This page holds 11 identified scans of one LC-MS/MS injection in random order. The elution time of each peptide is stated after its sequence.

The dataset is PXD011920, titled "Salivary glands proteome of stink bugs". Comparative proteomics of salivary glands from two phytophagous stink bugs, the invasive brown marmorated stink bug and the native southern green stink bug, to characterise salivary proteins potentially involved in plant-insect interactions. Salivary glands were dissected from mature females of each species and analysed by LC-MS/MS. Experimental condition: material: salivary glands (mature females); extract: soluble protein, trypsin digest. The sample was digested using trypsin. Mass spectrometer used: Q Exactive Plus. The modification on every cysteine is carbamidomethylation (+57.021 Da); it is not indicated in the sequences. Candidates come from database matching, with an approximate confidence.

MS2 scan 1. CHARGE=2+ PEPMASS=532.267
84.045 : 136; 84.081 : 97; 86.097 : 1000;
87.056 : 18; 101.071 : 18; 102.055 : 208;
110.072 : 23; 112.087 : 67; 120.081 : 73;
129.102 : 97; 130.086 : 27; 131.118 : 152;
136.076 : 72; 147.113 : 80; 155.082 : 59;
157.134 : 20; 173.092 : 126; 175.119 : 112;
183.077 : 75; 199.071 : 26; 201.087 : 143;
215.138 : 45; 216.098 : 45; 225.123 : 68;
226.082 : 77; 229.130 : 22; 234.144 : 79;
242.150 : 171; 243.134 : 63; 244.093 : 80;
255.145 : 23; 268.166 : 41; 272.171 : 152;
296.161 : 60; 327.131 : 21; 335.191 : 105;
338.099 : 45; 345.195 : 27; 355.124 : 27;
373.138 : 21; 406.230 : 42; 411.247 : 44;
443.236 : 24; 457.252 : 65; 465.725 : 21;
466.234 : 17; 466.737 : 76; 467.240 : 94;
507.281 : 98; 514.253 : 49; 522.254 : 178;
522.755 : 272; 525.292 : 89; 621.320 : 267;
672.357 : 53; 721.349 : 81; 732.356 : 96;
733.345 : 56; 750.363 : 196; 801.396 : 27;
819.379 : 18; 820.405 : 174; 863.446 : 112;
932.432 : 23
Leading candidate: EALENTATSK - 0.99
Fragment ions:
Imm-L/I	86.097
y6	621.320
a1	102.055
y7	750.363
b2	201.087
Imm-E-H2O	84.045
a2	173.092
y8	863.446
y3	335.191
y5	507.281
y1-H2O	129.102
Imm-K-NH3	84.081
y7-H2O	732.356
y1	147.113
EN internal	244.093
y2	234.144
EN-H2O internal	226.082
b2-H2O	183.077
LE-H2O internal	225.123
LE internal	243.134
b3-H2O	296.161
NT internal	216.098
LE-CO internal	215.138
y4	406.230
y1-NH3	130.086
Imm-N	87.056
tR = 12.8 min

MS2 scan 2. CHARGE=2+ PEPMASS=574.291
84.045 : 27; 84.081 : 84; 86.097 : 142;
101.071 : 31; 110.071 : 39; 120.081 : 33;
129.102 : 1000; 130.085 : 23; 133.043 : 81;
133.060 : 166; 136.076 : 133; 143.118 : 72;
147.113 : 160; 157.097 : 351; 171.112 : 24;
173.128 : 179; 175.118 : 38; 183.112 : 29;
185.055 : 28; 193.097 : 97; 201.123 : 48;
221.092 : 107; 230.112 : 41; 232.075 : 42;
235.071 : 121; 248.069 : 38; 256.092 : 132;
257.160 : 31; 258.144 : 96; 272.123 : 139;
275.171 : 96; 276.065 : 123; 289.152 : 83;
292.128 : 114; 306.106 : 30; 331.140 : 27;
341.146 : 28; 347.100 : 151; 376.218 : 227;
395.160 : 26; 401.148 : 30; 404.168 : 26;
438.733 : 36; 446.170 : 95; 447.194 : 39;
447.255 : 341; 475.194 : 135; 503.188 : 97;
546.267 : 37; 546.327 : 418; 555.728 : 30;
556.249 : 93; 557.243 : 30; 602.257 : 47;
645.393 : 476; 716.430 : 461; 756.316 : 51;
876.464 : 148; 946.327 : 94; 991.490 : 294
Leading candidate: GVDCAVVATQK - 0.99
Fragment ions:
a2	129.102
y6	645.393
y7	716.430
y5	546.327
b2	157.097
y4	447.255
y9	991.490
y3	376.218
y1	147.113
DCA internal	347.100
y8	876.464
b3	272.123
a5	475.194
DC internal	276.065
b5	503.188
y2	275.171
y2-NH3	258.144
VDCA internal	446.170
Imm-K-NH3	84.081
Imm-C(cam)	133.043
AV-CO internal	143.118
b6	602.257
CA internal	232.075
TQ internal	230.112
DC-CO internal	248.069
y8^2	438.733
Imm-Q	101.071
y2-H2O	257.160
CAV internal	331.140
Imm-Q-NH3	84.045
AV internal	171.112
y1-NH3	130.085
tR = 16.8 min

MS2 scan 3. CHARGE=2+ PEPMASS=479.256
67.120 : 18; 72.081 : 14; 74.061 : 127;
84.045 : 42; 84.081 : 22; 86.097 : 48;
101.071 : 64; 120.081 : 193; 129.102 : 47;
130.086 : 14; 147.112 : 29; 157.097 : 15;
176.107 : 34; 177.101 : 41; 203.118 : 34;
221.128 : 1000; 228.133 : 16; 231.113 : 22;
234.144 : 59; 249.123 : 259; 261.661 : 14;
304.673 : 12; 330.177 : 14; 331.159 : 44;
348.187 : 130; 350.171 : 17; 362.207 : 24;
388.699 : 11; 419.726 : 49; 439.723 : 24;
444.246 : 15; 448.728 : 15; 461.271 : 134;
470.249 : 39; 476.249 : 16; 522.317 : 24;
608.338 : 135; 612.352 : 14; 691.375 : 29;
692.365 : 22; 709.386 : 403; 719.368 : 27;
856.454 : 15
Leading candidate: TFTFLNSK - 0.99
Fragment ions:
a2	221.128
y6	709.386
b2	249.123
Imm-F	120.081
y5	608.338
y4	461.271
y3	348.187
a1	74.061
y2	234.144
y7-H2O^2	419.726
Imm-L/I	86.097
y1-H2O	129.102
y3-NH3	331.159
precursor-H2O^2	470.249
y6-H2O	691.375
y1	147.112
TFL internal	362.207
b2-H2O	231.113
Imm-K-NH3	84.081
y6-NH3	692.365
b3	350.171
TFLN internal	476.249
LN internal	228.133
y4-NH3	444.246
y7	856.454
y1-NH3	130.086
y3-H2O	330.177
y5^2	304.673
tR = 32.8 min

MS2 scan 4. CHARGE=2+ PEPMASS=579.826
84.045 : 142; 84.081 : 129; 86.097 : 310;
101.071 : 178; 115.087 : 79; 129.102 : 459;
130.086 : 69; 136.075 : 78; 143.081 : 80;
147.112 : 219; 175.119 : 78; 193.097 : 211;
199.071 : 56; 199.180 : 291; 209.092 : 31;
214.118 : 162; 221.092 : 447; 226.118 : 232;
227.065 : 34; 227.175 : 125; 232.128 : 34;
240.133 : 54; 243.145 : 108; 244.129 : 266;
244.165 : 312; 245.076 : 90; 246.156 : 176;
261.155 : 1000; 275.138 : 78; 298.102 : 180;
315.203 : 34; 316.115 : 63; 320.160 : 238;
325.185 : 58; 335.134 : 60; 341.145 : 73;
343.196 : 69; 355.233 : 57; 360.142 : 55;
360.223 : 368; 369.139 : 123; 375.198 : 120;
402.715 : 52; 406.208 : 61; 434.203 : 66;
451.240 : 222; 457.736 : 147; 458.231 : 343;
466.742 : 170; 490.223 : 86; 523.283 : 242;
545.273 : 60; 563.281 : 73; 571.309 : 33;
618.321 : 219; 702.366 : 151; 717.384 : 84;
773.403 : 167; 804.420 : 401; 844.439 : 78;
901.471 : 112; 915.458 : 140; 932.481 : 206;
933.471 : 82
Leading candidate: LLQSVKDEAR - 0.99
Fragment ions:
y7	804.420
y8-NH3^2	458.231
Imm-L/I	86.097
a2	199.180
y9^2	523.283
y5	618.321
y8	932.481
DEA-H2O internal	298.102
Imm-Q	101.071
y2	246.156
y8^2	466.742
y8-H2O^2	457.736
Imm-E-H2O	84.045
y8-NH3	915.458
Imm-K-NH3	84.081
b2	227.175
y3	375.198
y4	490.223
y6	717.384
y1	175.119
VKD internal	343.196
DEA internal	316.115
b3	355.233
y7^2	402.715
SVK internal	315.203
precursor-NH3^2	571.309
tR = 15.4 min

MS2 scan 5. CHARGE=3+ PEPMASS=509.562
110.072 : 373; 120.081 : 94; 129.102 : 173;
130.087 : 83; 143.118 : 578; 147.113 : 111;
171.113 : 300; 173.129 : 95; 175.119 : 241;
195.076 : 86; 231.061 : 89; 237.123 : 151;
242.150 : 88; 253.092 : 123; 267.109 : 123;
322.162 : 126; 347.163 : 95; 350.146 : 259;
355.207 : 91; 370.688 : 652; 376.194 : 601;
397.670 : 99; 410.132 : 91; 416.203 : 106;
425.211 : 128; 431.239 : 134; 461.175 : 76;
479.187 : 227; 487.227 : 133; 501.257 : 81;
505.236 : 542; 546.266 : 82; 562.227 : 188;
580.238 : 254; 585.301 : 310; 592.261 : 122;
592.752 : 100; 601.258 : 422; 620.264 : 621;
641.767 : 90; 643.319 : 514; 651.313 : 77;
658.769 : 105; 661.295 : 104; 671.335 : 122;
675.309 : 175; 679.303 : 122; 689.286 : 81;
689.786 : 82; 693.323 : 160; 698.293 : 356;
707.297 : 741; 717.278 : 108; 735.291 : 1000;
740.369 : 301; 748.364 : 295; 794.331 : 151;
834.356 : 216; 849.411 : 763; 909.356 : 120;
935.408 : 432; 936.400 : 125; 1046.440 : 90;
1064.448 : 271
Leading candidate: IPDHETVDDESNR - 0.99
Fragment ions:
y6	735.291
y12^2	707.297
y5	620.264
y3	376.194
y4	505.236
y8	935.408
y10^2	601.258
Imm-H	110.072
y12-H2O^2	698.293
y9	1064.448
PDH internal	350.146
PDHET internal	580.238
y1	175.119
PDHE internal	479.187
y7	834.356
b6-H2O	675.309
b6	693.323
y4-H2O	487.227
DH internal	253.092
HE internal	267.109
PDHETV internal	679.303
y6-H2O	717.278
y11^2	658.769
b6^2	347.163
y9-H2O	1046.440
DD internal	231.061
tR = 13.3 min

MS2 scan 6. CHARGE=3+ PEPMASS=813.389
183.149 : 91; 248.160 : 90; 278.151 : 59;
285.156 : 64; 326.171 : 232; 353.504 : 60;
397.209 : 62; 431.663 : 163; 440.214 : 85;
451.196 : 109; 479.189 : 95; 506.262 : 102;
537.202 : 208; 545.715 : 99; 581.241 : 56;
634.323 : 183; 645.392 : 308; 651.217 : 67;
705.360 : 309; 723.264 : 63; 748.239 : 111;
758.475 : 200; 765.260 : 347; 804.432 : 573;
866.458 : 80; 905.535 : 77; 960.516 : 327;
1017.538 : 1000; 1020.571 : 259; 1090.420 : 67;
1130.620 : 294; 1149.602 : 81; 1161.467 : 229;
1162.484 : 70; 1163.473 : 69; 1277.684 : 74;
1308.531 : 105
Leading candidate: TCSGNMNPIDAFIGGVVAQEVMK - 0.99
Fragment ions:
y10	1017.538
y7	804.432
b7	765.260
y9	960.516
y6	705.360
y11	1130.620
PID internal	326.171
b11	1161.467
y5	634.323
b7-NH3	748.239
b12	1308.531
y4	506.262
NPID internal	440.214
y12	1277.684
b6	651.217
b10	1090.420
PIDA internal	397.209
y2	278.151
tR = 64.5 min

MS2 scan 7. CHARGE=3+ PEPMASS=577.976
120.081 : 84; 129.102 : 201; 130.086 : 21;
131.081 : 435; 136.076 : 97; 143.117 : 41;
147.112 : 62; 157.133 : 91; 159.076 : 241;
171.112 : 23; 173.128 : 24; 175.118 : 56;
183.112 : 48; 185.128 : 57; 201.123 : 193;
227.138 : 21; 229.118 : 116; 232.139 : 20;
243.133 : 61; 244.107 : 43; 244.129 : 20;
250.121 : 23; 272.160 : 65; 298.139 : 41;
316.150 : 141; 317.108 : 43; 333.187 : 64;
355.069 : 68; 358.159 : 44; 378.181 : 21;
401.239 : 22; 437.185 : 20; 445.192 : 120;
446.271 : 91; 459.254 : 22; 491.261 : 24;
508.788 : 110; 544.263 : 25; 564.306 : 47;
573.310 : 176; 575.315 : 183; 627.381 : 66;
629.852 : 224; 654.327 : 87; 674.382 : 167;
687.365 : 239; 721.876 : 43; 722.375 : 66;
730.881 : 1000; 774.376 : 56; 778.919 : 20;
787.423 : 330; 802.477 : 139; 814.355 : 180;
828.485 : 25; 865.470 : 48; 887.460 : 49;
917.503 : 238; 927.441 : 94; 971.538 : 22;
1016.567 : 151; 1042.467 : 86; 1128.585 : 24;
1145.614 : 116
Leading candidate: SAISDIEVDKVELTGR - 0.99
Fragment ions:
y13^2	730.881
a2	131.081
y14^2	787.423
b2	159.076
y12^2	687.365
y8	917.503
y11^2	629.852
IS internal	201.123
y5	575.315
y10^2	573.310
y6	674.382
y9	1016.567
ISD internal	316.150
y7	802.477
SDIE internal	445.192
y10	1145.614
DI internal	229.118
y9^2	508.788
y4	446.271
AI-CO internal	157.133
y13-NH3^2	722.375
b3	272.160
y3	333.187
IE internal	243.133
AI internal	185.128
y1	175.118
IS-H2O internal	183.112
y10-H2O^2	564.306
DIE internal	358.159
y13-H2O^2	721.876
ISD-H2O internal	298.139
y10-NH3	1128.585
IS-CO internal	173.128
y8^2	459.254
DK internal	244.129
y2	232.139
tR = 34.7 min

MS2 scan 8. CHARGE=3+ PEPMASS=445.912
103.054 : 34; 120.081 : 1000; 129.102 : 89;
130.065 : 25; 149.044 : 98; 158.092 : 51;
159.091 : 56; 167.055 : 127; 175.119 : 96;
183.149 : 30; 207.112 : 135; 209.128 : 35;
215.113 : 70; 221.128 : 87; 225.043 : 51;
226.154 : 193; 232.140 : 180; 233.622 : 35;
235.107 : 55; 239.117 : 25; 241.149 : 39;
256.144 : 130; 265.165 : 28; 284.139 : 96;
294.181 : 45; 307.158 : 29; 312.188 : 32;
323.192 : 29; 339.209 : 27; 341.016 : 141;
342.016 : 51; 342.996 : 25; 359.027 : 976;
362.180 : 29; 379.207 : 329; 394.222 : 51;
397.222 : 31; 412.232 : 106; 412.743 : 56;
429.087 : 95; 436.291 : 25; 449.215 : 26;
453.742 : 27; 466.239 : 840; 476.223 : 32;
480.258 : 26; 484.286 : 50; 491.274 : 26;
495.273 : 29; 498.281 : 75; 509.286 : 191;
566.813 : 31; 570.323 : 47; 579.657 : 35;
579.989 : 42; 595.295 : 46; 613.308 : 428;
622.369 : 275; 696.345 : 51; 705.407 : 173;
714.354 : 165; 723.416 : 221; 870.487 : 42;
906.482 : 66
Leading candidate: KPWPLTFSFGR - 0.99
Fragment ions:
Imm-F	120.081
y4	466.239
y5	613.308
y3	379.207
b5	622.369
b6	723.416
b2	226.154
b4	509.286
y2	232.140
b6-H2O	705.407
y6	714.354
FS-CO internal	207.112
PW-CO internal	256.144
b3	412.232
y1	175.119
PW internal	284.139
y2-NH3	215.113
y8-H2O	906.482
Imm-W	159.091
FS internal	235.107
y1-NH3	158.092
b3-H2O	394.222
y6-H2O	696.345
y5-H2O	595.295
PLT-H2O internal	294.181
b7	870.487
y4^2	233.622
b2-NH3	209.128
PLT internal	312.188
WPL internal	397.222
y3-NH3	362.180
y5^2	307.158
y8-H2O^2	453.742
b4-H2O	491.274
y4-NH3	449.215
tR = 45.1 min

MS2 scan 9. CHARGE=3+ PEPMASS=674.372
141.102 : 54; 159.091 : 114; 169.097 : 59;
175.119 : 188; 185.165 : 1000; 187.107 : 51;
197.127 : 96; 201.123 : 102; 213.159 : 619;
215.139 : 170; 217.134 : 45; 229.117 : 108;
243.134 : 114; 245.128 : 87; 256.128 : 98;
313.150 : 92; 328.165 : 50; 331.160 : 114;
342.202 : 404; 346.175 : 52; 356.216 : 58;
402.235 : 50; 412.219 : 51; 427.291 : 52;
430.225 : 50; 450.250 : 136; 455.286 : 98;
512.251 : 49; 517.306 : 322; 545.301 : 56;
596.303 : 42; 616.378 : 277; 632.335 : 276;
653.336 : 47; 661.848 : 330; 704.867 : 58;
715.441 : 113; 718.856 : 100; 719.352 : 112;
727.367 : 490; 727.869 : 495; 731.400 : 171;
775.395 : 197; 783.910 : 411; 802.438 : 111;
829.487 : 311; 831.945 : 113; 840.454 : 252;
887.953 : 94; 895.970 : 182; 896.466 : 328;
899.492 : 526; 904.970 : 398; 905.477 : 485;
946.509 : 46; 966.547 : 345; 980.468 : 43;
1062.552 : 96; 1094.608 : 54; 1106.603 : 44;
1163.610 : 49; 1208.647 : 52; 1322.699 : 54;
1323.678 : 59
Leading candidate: LVELLMNNQHNVVSAALR - 0.99
Fragment ions:
a2	185.165
b2	213.159
y13^2 iso1	727.869
y13^2	727.367
y16^2 iso1	905.477
y14^2	783.910
b3	342.202
y16^2	904.970
y9	966.547
y12^2	661.848
y16-NH3^2	896.466
y5	517.306
y8	829.487
y6	616.378
y15^2	840.454
y14-NH3^2	775.395
y1	175.119
y16-H2O^2	895.970
EL-CO internal	215.139
EL internal	243.134
y7	715.441
b15^2	831.945
y13-NH3^2 iso1	719.352
VE internal	229.117
VE-CO internal	201.123
y13-NH3^2	718.856
b4	455.286
VS-H2O internal	169.097
ELL internal	356.216
y10	1094.608
y12	1322.699
y11	1208.647
a4	427.291
VS internal	187.107
y12-NH3^2	653.336
tR = 41.6 min

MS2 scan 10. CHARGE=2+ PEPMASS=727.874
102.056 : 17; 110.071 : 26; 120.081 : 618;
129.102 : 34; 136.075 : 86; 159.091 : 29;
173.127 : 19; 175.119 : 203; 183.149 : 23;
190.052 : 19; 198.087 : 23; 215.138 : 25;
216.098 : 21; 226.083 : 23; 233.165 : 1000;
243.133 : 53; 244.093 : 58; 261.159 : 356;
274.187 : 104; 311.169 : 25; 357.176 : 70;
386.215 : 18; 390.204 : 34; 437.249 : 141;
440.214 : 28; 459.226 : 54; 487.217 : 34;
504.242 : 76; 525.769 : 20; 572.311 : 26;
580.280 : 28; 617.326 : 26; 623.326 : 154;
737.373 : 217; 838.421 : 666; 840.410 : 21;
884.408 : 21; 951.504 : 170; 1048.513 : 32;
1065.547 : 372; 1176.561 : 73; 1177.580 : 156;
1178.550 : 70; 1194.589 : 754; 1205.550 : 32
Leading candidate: FIENLTNWYVR - 0.99
Fragment ions:
a2	233.165
y9	1194.589
y6	838.421
Imm-F	120.081
y8	1065.547
b2	261.159
y5	737.373
y1	175.119
y7	951.504
y4	623.326
y3	437.249
y2	274.187
Imm-Y	136.075
b4	504.242
IEN internal	357.176
EN internal	244.093
IE internal	243.133
b4-NH3	487.217
b3	390.204
y8-NH3	1048.513
Imm-W	159.091
b5	617.326
LT internal	215.138
TN-H2O internal	198.087
EN-H2O internal	226.083
TN internal	216.098
Imm-E	102.056
tR = 46.0 min

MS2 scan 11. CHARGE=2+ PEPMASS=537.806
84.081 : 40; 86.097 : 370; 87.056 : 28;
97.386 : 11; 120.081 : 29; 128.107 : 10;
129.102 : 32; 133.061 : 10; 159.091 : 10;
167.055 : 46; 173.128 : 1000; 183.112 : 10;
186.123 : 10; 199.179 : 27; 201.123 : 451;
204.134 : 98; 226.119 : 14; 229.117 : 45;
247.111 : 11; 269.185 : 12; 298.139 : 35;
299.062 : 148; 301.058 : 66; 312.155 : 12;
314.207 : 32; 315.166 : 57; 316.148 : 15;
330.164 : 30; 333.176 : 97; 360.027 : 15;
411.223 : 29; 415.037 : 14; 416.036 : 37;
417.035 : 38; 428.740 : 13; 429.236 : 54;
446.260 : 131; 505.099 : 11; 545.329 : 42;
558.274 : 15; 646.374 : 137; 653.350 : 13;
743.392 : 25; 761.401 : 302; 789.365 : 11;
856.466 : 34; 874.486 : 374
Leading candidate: SLLDTVLEGK - 0.99
Fragment ions:
a2	173.128
b2	201.123
y8	874.486
Imm-L/I	86.097
y7	761.401
y6	646.374
y4	446.260
y2	204.134
y3	333.176
y3-H2O	315.166
b4	429.236
LD internal	229.117
y5	545.329
Imm-K-NH3	84.081
b3	314.207
y1-H2O	129.102
LDT internal	330.164
b4-H2O	411.223
y7-H2O	743.392
y3-NH3	316.148
y8-H2O^2	428.740
LDT-H2O internal	312.155
y2-H2O	186.123
b2-H2O	183.112
tR = 43.4 min